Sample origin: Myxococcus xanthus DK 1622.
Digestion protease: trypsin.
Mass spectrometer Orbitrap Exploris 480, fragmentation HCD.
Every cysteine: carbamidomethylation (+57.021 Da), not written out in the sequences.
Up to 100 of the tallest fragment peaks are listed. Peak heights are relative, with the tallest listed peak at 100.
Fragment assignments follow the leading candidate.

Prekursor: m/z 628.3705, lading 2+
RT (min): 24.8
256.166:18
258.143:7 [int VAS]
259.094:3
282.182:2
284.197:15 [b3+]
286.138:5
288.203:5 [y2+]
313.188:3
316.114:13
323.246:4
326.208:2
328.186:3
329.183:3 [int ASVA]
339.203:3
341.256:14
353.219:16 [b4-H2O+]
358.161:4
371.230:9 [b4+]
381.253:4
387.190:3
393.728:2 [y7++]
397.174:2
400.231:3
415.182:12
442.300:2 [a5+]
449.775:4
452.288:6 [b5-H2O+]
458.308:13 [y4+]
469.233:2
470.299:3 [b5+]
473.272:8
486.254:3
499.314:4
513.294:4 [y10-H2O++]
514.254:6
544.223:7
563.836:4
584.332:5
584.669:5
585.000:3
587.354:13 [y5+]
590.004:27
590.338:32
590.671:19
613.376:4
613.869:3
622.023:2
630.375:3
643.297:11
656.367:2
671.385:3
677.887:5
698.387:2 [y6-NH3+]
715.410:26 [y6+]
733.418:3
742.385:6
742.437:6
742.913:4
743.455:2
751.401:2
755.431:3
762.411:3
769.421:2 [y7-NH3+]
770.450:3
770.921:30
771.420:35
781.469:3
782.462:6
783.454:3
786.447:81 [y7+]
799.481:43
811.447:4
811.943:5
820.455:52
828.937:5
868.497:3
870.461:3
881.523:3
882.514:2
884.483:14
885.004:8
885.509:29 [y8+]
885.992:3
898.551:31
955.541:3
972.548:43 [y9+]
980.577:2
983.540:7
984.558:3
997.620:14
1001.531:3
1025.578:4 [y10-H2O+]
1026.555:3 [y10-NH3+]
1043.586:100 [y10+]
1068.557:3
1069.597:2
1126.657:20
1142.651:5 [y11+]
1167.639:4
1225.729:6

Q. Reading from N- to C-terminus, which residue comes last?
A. That is arginine (R).

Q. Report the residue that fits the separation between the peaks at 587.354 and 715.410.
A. The interval measures 128.056 and matches glutamine (Q), residue mass 128.059.

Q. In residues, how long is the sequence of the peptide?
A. The peptide has 12 residues.

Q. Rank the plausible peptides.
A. LVASVAQEGLLR - secure, 99%

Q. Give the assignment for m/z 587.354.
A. The peak at m/z 587.354 is y5+: the last 5 residues (EGLLR), charge 1+.

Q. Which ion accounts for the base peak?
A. The signal at m/z 1043.586 corresponds to y10+, namely the last 10 residues (ASVAQEGLLR), charge 1+.

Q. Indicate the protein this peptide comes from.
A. Acyl-CoA thioesterase 2 (tesB, Q1D5R3), residues 272 to 283.

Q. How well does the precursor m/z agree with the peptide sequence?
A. The error is -2.5 ppm, given a calculated m/z of 628.3721.